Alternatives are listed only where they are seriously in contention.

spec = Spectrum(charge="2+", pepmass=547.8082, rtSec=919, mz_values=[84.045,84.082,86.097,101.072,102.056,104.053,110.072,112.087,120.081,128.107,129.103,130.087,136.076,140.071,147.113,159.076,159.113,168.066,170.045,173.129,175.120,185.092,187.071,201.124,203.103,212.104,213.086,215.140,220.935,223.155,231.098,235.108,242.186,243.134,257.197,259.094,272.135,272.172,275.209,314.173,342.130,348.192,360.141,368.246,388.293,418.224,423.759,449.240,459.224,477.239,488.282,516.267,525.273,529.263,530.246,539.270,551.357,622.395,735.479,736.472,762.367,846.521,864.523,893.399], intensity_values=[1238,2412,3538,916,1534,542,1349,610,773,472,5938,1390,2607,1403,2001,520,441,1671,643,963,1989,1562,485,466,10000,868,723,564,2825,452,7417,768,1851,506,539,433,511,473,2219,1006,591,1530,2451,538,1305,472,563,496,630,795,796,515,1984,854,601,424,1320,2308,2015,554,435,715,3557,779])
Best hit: TEELAYLKK (very strong)
Calculated monoisotopic mass: 1093.6019 Da
Precursor mass error: -0.1 ppm
Intensity explained: 69%
Precursor neutral mass: 1093.602 Da
Termini: one end was not made by the enzyme
Stretches of unproven order: T1-E2
Annotation: 147.113 y1, 275.209 y2, 388.293 y3, 551.357 y4, 622.395 y5, 735.479 y6, 368.246 y6²⁺, 864.523 y7, 231.098 b2, 360.141 b3, 129.103 y1-H2O, 130.087 y1-NH3, 257.197 y2-H2O, 423.759 y7-H2O²⁺, 488.282 y8-H2O²⁺, 213.086 b2-H2O, 342.130 b3-H2O, 203.103 a2, 215.140 internal EL-CO, 235.108 internal AY, 242.186 internal LK, 243.134 internal EL, 259.094 internal EE, 314.173 internal ELA, 348.192 internal LAY, 477.239 internal ELAY, 84.045 imm. E-H2O, 84.082 imm. K-NH3, 86.097 imm. L/I, 102.056 imm. E, 136.076 imm. Y

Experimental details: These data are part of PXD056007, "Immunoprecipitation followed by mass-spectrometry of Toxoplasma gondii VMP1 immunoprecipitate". The sample was taken from Toxoplasma gondii RH. Recorded for this sample: strain: RH TIR1; material: tachyzoites grown in human foreskin fibroblasts; genotype: VMP1 auxin-inducible degron, HA-tagged; treatment: no auxin (IAA); time: 48 h post-infection; extract: anti-HA immunoprecipitate. Peptides were produced with trypsin as the protease. How were the spectra acquired? On Q Exactive HF, using HCD.